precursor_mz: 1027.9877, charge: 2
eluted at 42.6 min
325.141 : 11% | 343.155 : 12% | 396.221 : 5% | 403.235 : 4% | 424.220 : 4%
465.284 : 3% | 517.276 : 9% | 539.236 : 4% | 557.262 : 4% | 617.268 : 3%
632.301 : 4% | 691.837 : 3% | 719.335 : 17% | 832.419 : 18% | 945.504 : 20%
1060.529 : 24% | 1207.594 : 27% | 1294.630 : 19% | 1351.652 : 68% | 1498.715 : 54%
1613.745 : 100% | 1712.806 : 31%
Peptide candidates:
1) EVNVDFGSFDILSDNEVR (confidence 99%)
Mods: none; Calculated mass: 2053.9593 Da; Matched intensity: 91%; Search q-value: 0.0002; Protein's organism: Arabidopsis thaliana; Order not shown by the fragments: E1-N3, E16-R18
Identified fragments: 403.235 y3, 424.220 b4-H2O, 517.276 y4, 557.262 b5, 632.301 y5, 719.335 y6, 832.419 y7, 945.504 y8, 1060.529 y9, 1207.594 y10, 1294.630 y11, 1351.652 y12, 1498.715 y13, 1613.745 y14, 1712.806 y15

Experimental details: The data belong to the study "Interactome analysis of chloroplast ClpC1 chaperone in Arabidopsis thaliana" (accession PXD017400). The sample is from Arabidopsis thaliana. Recorded for this sample: material: rosette leaf, StrepTactin affinity eluate. Proteolytic enzyme: trypsin. The spectra were recorded on Q Exactive.